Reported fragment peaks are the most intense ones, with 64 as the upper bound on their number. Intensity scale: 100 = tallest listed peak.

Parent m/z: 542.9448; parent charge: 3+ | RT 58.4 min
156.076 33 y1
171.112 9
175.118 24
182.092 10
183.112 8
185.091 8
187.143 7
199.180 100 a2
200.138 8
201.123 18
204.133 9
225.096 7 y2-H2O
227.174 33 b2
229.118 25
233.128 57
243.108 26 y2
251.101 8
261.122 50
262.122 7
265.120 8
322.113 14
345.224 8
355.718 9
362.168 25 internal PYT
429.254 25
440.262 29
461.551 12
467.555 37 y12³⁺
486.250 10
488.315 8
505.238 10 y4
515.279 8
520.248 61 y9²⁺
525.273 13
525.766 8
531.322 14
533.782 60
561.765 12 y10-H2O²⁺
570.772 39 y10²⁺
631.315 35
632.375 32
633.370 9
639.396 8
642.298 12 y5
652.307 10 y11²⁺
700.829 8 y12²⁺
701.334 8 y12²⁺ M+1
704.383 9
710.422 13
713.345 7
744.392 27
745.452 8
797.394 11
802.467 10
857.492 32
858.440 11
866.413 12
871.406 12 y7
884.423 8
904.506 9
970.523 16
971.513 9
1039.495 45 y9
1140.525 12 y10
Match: IIPYTPATQHYVSH
P(correct): 99%
Other candidates: none in contention
Mods: none; Molecular formula: C76H111N19O21; Bonds covered: 9 of 13; Measured neutral mass: 1625.813 Da; Cleavage: one end was not made by the enzyme

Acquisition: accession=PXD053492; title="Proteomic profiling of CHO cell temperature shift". Species sampled: Cricetulus griseus. Protein cleavage by trypsin. Instrument: Orbitrap Eclipse; fragmentation: HCD.